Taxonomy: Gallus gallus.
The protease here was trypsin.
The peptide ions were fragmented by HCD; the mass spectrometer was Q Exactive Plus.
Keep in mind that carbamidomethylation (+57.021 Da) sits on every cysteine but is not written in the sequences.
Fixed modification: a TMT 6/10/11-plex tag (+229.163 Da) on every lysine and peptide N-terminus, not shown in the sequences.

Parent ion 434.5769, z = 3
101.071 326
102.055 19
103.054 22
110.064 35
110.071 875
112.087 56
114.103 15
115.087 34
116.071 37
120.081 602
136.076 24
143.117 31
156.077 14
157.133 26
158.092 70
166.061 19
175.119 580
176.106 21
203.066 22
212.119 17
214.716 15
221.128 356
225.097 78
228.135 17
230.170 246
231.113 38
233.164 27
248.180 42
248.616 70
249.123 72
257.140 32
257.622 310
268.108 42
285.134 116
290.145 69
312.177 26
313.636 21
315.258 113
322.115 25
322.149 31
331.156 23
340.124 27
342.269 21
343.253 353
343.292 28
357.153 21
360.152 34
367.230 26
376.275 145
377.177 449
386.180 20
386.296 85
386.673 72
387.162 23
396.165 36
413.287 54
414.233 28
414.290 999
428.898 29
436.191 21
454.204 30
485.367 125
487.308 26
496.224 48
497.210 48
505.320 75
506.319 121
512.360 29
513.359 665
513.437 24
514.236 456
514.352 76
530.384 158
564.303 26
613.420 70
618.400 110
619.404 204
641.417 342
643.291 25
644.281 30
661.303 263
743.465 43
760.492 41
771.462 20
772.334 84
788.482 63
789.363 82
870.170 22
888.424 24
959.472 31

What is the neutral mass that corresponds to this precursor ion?
1300.709 Da. Working: subtract the proton mass 1.00728 from the m/z, then multiply by 3.

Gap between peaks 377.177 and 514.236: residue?
Measured gap 137.059 versus residue mass 137.059: a match to histidine (H).

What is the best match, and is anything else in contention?
IAVQFHSDR
Match confidence: 0.99

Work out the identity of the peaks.
101.071 (imm. Q); 110.071 (imm. H); 112.087 (imm. R-NH3); 120.081 (imm. F); 158.092 (y1-NH3); 175.119 (y1); 203.066 (internal SD); 225.097 (internal HS); 228.135 (internal VQ); 230.170 (intact tag); 248.616 (y4-H2O++); 257.140 (internal FH-CO); 257.622 (y4++); 285.134 (internal FH); 290.145 (y2); 315.258 (a1); 322.115 (internal HSD-H2O); 322.149 (y5-H2O++); 331.156 (y5++); 340.124 (internal HSD); 343.253 (b1); 360.152 (y3-NH3); 377.177 (y3); 386.180 (y6-H2O++); 386.296 (a2); 386.673 (y6-NH3++); 414.290 (b2); 428.898 (precursor-NH3+++); 485.367 (a3); 496.224 (y4-H2O); 497.210 (y4-NH3); 513.359 (b3); 514.236 (y4); 564.303 (b8++); 613.420 (a4); 641.417 (b4); 643.291 (y5-H2O); 644.281 (y5-NH3); 661.303 (y5); 760.492 (a5); 771.462 (b5-NH3); 772.334 (y6-NH3); 788.482 (b5); 789.363 (y6); 888.424 (y7); 959.472 (y8)